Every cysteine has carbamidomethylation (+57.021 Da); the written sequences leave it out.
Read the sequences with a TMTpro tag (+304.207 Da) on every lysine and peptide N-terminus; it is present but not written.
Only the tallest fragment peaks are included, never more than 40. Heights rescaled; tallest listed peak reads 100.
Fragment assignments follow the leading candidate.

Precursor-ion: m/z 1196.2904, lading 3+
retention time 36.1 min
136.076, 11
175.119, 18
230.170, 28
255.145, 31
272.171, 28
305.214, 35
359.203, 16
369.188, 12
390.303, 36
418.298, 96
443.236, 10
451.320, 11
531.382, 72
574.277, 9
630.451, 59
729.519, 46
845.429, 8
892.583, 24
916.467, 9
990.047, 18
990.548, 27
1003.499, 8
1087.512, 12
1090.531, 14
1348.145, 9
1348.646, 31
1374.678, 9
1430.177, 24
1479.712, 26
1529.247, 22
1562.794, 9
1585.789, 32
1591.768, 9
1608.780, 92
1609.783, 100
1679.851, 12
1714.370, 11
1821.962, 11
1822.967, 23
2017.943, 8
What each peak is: [(136.076, "imm(Y)"), (175.119, "y1"), (255.145, "y2-NH3"), (272.171, "y2"), (305.214, "intact tag"), (369.188, "y3-NH3"), (390.303, "a1"), (418.298, "b1"), (443.236, "y4"), (531.382, "b2"), (574.277, "y5"), (630.451, "b3"), (729.519, "b4"), (845.429, "y8"), (892.583, "b5"), (916.467, "y9"), (990.047, "b13(2+)"), (990.548, "b13(2+)+i"), (1003.499, "y10"), (1090.531, "y11"), (1348.145, "y24(2+)"), (1374.678, "y14"), (1608.780, "y16"), (1609.783, "y16+i"), (2017.943, "y19")]
Candidate sequences:
- LLVVYPWTHRFFDSFGNLSSASAIMGNPR (prob. 0.99)
PTMs: only the fixed ones
Theoretical neutral mass: 3585.8516 Da
Precursor error: -0.6 ppm
Share of listed intensity explained: 74%
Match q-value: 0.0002
Order not shown by the fragments: P6-R10, F11-D13, S14-F15, G16-L18, S22-I24, G26-N27

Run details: Sample source (organism): Mus musculus. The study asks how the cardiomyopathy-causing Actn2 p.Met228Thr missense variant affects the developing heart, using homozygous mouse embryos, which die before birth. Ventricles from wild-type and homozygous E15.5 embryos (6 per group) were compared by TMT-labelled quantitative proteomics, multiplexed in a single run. The sample: strain: C57BL/6J; material: embryonic heart ventricle; time: embryonic day 15.5; multiplexed genotypes: wild type and homozygous Actn2 p.Met228Thr (6 each). The enzyme used for digestion was trypsin. Instrument = Q Exactive HF.